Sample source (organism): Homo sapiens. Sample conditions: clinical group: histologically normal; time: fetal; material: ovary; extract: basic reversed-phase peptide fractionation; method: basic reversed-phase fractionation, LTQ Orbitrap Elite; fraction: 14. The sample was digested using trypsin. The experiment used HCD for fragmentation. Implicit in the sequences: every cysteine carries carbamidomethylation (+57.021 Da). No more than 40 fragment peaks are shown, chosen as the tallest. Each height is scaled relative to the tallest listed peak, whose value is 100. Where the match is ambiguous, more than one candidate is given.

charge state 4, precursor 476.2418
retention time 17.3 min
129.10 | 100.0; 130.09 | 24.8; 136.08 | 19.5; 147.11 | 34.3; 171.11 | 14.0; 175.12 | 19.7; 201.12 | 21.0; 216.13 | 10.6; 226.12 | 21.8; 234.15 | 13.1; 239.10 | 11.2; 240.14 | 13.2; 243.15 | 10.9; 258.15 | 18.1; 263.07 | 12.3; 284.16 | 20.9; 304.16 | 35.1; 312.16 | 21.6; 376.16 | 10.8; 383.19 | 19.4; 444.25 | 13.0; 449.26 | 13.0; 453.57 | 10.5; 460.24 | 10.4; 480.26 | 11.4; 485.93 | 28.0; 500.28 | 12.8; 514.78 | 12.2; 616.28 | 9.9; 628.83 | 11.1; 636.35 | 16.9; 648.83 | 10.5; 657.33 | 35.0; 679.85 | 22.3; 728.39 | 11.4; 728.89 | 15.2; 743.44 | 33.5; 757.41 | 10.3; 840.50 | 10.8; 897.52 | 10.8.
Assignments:
y1 147.11
y5+++ 216.13
y6 743.44
y7 840.50
y8 897.52
y8++ 449.26
y9++ 514.78
y11++ 636.35
y12++ 679.85
y12+++ 453.57
y13++ 728.39
y13+++ 485.93
b2 263.07
b3 376.16
y1-H2O 129.10
y1-NH3 130.09
y4-H2O 500.28
b3-CH4SO 312.16
b4-CH4SO 383.19
precursor-CH4SO++++ 460.24
int. PSKDMG 616.28
y13++ M+1 728.89
Interpretation: M(ox)DLAPSKDMGPPKENKK
Confidence: high, 99%
Mods: oxidation on M1; Molecular formula: C80H136N22O27S2; Calculated monoisotopic mass: 1900.9387 Da; Share of listed intensity explained: 59%; Backbone bonds with an ion: 11 of 16; From protein: Microtubule-associated protein 4 (MAP4, P27816); Taxon: Homo sapiens; Neutral mass: 1900.938 Da; Order not shown by the fragments: M1-D2, K7-D8, K13-K16